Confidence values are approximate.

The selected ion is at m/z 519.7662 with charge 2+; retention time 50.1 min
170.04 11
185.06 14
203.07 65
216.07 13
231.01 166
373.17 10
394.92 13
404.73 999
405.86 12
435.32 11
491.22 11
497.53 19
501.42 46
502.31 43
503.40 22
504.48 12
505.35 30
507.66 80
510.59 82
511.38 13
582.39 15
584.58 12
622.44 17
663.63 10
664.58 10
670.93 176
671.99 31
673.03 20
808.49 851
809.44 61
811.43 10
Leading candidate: TEPEFLFR (confidence 90%)
Mods: none
Molecular formula: C49H71N11O14
Explained intensity: 77%
Cleavages seen: 1 of 7
Neutral mass: 1037.518 Da
Fragment matches: 203.07 a2 | 231.01 b2 | 404.73 y6^2+ | 510.59 parent-18^2+ | 808.49 y6 | 809.44 y6 M+1

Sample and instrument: The digestion used trypsin. Fragmentation was carried out by CID, with LTQ Orbitrap Velos as the instrument. Low-resolution MS/MS; allow 0.5 m/z on fragment masses.